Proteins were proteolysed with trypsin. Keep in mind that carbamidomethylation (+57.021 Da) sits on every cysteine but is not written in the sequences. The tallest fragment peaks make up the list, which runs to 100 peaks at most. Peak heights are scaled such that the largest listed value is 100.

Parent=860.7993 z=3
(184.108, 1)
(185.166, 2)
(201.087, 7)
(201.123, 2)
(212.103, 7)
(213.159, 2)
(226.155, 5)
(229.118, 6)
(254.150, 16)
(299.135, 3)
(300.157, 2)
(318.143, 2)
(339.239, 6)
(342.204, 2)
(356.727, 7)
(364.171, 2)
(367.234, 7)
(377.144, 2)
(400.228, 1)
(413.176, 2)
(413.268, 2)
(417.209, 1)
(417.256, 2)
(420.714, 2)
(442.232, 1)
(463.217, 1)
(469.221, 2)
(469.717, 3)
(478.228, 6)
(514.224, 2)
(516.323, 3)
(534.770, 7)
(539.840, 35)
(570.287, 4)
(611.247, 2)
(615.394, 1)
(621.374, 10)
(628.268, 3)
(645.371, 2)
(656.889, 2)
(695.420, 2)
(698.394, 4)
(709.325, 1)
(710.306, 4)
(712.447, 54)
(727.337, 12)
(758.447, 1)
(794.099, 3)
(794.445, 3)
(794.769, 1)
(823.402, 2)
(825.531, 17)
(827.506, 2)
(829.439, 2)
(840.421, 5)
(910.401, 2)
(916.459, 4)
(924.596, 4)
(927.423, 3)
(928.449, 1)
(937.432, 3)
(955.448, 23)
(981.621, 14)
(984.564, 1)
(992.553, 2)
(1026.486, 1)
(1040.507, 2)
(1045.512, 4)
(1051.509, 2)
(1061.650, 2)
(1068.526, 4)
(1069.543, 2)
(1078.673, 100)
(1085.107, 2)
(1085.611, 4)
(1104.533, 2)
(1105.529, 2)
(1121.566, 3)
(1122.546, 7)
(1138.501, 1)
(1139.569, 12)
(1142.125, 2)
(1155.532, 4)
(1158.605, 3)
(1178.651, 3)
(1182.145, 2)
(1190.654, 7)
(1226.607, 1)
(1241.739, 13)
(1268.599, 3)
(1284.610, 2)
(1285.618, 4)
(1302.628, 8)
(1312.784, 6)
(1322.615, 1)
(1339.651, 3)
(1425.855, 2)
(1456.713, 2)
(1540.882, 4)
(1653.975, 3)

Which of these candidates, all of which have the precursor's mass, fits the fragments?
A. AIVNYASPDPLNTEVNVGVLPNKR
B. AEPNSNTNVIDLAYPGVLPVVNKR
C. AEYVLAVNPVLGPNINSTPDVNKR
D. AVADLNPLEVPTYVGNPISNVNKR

B, AEPNSNTNVIDLAYPGVLPVVNKR. A count of matched b and y ions gives 1 for A, 28 for B, 6 for C and 4 for D.

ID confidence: very high
Fragment annotation: 417.256 (y(3)) | 516.323 (y(4)) | 615.394 (y(5)) | 712.447 (y(6)) | 356.727 (y(6)++) | 825.531 (y(7)) | 413.268 (y(7)++) | 924.596 (y(8)) | 981.621 (y(9)) | 1078.673 (y(10)) | 539.840 (y(10)++) | 1241.739 (y(11)) | 621.374 (y(11)++) | 1312.784 (y(12)) | 656.889 (y(12)++) | 1425.855 (y(13)) | 1540.882 (y(14)) | 1653.975 (y(15)) | 984.564 (y(18)++) | 1085.107 (y(20)++) | 1142.125 (y(21)++) | 1190.654 (y(22)++) | 201.087 (b(2)) | 927.423 (b(9)) | 1040.507 (b(10)) | 1155.532 (b(11)) | 1268.599 (b(12)) | 1339.651 (b(13)) | 400.228 (y(3)-NH3) | 695.420 (y(6)-NH3) | 1061.650 (y(10)-NH3) | 1182.145 (y(22)-NH3++) | 910.401 (b(9)-NH3) | 1138.501 (b(11)-NH3) | 1322.615 (b(13)-NH3) | 184.108 (int PN-CO) | 185.166 (int VI-CO) | 201.123 (int ID-CO) | 212.103 (int PN) | 213.159 (int VI) | 229.118 (int ID) | 254.150 (int PGV) | 299.135 (int PNS) | 300.157 (int DLA) | 318.143 (int YPG) | 342.204 (int IDL) | 367.234 (int PGVL) | 413.176 (int PNSN) | 442.232 (int NVID) | 463.217 (int DLAY) | 514.224 (int PNSNT) | 628.268 (int PNSNTN) | 1085.611 (y(20)++ M+1)